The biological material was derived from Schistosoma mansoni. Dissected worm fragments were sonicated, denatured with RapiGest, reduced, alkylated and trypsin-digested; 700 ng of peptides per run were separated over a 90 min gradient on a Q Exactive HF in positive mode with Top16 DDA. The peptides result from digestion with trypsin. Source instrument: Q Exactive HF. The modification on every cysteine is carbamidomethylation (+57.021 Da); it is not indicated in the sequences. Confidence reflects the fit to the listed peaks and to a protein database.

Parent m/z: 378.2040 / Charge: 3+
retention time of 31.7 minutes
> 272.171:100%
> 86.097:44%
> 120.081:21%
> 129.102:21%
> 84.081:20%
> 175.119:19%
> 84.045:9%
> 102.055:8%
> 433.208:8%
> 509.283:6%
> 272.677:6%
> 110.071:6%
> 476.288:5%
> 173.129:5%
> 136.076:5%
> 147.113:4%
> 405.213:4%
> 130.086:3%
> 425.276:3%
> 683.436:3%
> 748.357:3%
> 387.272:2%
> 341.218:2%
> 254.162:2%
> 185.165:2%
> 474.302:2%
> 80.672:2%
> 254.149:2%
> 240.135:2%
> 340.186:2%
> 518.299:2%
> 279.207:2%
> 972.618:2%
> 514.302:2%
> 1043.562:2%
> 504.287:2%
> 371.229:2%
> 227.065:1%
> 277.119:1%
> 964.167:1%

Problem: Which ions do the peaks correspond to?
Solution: y(1)+ +R 175.12; y(2)+ +P 272.17; b(3)+ +IKE 371.23; b(4)+ +F 518.30; y(2)-H2O+ 254.16; int(EF) 277.12; int(KEF) 405.21; imm(E-H2O) 84.05; imm(K-NH3) 84.08; imm(L/I) 86.10; imm(E) 102.06; imm(F) 120.08

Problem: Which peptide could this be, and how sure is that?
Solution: IKEFVEDPR
Assignment confidence: 0.95
Not ruled out: none